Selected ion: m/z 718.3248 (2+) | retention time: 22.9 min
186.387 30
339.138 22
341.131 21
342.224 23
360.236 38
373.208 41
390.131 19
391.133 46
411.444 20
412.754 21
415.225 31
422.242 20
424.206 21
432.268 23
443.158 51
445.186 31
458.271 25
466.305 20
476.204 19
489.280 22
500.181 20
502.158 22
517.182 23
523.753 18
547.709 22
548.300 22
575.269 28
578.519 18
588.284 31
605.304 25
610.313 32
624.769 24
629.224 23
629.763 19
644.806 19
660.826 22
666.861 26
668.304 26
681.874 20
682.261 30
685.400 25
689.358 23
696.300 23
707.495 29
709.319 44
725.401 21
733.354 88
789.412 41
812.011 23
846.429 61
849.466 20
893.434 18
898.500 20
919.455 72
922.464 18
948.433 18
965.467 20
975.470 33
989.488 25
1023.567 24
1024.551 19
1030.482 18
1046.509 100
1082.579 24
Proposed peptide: EMEAELEDE[+57.0215]RK (prob. 50%) / EMEAELEDERK[+57.0215] (prob. 10%)
The doubt is over which residue is modified.
Precursor neutral mass: 1434.635 Da
Fragment assignments for the first candidate:
b3	390.13
b4-H2O	443.16
y3	489.28
y8²⁺	523.75
y9²⁺	588.28
y10-H2O²⁺	644.81
p-H2O²⁺	709.32
y5	733.35
y6	846.43
y7	975.47
y8	1046.51

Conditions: The sample comes from Homo sapiens. Sample conditions: strain: FreeStyle 293-F; material: cells; treatment: vehicle (DMSO); time: 10 min. The sample was digested using trypsin.